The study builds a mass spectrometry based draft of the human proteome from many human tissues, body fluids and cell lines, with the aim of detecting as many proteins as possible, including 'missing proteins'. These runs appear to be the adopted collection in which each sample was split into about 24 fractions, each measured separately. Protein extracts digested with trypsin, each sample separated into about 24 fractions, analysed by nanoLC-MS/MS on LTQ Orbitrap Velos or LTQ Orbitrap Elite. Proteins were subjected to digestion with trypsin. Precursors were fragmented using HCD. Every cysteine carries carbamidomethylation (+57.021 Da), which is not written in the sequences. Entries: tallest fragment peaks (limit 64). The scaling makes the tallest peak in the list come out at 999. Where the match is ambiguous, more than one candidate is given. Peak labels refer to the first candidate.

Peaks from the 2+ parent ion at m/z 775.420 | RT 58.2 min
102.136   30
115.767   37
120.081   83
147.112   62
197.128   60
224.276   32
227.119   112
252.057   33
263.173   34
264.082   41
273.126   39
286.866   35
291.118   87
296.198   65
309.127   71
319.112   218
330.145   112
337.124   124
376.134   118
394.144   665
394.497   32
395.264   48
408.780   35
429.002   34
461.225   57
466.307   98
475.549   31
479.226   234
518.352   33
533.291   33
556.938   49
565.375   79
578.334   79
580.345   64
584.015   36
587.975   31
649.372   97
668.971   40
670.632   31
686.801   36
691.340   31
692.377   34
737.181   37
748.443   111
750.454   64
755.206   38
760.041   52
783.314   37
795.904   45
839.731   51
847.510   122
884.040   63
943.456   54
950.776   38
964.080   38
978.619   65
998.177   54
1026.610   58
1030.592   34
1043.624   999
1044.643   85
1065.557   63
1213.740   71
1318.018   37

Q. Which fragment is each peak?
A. y1 147.112, y5 578.334, y6 649.372, y7 748.443, y8 847.510, y10 1043.624, y12 1213.740, b2 337.124, b3 394.144, y10-17 1026.610, b2-64 273.126, b2-18 319.112, b3-64 330.145, b3-18 376.134, a2 309.127, int(PV) 197.128, int(PVV) 296.198, int(PVVVA) 466.307, int(PVVVAV) 565.375, imm F 120.081

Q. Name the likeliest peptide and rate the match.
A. (ac)-M(ox)FGIPVVVAVNAFK
Confidence: fairly confident

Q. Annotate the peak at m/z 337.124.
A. The peak at m/z 337.124 is b2: the first 2 residues (MF), charge 1+.